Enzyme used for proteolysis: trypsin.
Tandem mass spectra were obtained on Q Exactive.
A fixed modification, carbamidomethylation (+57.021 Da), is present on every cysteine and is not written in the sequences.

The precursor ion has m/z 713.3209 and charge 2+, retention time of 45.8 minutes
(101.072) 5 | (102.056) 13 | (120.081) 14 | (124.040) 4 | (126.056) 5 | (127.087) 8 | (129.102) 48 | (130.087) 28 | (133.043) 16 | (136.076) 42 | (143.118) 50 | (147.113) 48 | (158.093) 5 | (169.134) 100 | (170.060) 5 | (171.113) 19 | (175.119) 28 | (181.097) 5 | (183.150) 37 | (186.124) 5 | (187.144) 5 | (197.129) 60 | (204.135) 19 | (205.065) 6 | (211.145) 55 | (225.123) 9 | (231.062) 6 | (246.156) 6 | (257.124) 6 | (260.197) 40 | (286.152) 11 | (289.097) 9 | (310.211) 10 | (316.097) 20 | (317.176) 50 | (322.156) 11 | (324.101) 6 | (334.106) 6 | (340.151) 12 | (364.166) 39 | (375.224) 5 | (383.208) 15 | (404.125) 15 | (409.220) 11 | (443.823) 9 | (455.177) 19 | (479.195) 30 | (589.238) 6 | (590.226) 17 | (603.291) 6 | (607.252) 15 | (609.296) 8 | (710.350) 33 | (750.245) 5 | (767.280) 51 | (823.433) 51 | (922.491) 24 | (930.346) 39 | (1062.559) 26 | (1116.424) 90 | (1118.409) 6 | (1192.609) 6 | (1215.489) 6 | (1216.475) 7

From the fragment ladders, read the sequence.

The precursor at m/z 713.3209 with charge 2+ has a neutral mass of 1424.627 Da.

Series: y; read from: C-terminus; start: water plus a proton (19.018):
y1 147.113: +128.095 = K
y2 204.135: +57.022 = G
y3 364.166: +160.031 = C(+57.02)
y4 479.195: +115.029 = D
y5 607.252: +128.057 = Q
y6 767.280: +160.028 = C(+57.02)
y7 930.346: +163.066 = Y
y8 1116.424: +186.078 = W
y9 1215.489: +99.065 = V
MH+ - last y ion: 210.15 = a gap, perhaps L/I + P

With a proton (1.007) as the starting point, the b ladder from the N-terminus reads:
b2 211.145: +210.138 = a gap, perhaps L/I + P
b3 310.211: +99.066 = V

From these steps alone: <210.138>VWYCQDCGK.

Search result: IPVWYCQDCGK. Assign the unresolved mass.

IP accounts for the 210.138 gap (calc. 210.137).
The peptide's calculated mass is 1424.622 Da.

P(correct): 99%
Annotated peaks: y1+ 147.113, y2+ 204.135, y3+ 364.166, y4+ 479.195, y5+ 607.252, y6+ 767.280, y7+ 930.346, y8+ 1116.424, y9+ 1215.489, b2+ 211.145, b3+ 310.211, y1-H2O+ 129.102, y1-NH3+ 130.087, y2-H2O+ 186.124, y5-H2O+ 589.238, y5-NH3+ 590.226, a2+ 183.150, int(PVW) 383.208, int(CQD) 404.125, imm Q 101.072, imm C(cam) 133.043, imm Y 136.076
Probably co-isolated: GIEGM(ox)VLTAEYAR (2+, m/z 713.36): b2+ 171.113, y1+ 175.119, y2+ 246.156, y3+ 409.220, y5+ 609.296, y6+ 710.350, y7+ 823.433